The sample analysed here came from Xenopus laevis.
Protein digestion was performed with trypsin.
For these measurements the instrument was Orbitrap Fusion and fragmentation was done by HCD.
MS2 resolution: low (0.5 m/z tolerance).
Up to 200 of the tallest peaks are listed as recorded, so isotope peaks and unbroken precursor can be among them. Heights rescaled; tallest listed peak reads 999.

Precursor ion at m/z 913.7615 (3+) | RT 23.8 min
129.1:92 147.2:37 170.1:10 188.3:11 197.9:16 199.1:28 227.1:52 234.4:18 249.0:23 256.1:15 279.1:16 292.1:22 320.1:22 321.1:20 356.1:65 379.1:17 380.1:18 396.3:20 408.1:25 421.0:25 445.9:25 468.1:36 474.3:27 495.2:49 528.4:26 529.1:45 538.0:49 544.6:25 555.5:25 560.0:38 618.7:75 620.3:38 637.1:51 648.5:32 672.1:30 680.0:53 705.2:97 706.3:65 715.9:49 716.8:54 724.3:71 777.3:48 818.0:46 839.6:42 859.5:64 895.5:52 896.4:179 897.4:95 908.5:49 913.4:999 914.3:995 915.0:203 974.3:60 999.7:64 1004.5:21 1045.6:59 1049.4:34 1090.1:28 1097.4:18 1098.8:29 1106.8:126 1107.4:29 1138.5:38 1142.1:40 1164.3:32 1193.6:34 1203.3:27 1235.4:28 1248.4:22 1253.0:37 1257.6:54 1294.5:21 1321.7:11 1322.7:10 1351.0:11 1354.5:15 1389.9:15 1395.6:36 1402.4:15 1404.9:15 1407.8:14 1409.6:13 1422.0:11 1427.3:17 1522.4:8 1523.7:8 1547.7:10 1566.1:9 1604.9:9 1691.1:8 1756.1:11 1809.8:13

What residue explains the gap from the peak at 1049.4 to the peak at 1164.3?
The observed gap, 114.9, agrees with the residue mass of aspartate (D), 115.0.

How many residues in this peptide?
27 amino acid residues.

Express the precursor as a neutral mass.
Taking the proton mass 1.00728 off the m/z and then multiplying by 3 gives 2738.263 Da.

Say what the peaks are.
147.2: y(1), 705.2: y(7), 1049.4: y(11), 1164.3: y(12), 1809.8: y(18), 999.7: y(20)(2+), 1106.8: y(22)(2+), 1142.1: y(23)(2+), 1257.6: y(25)(2+), 1321.7: y(26)(2+), 227.1: b(2), 356.1: b(3), 896.4: b(17)(2+), 129.1: y(1)-H2O, 199.1: a(2), 1547.7: a(15)

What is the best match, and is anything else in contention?
PEETATLSTGTEKTEDTATAPSTSADK [0.99]

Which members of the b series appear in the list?
b2, b3 and b17.

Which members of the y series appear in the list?
y1, y7, y11, y12, y18, y20, y22, y23, y25 and y26.

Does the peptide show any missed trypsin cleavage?
1 in total, after K13.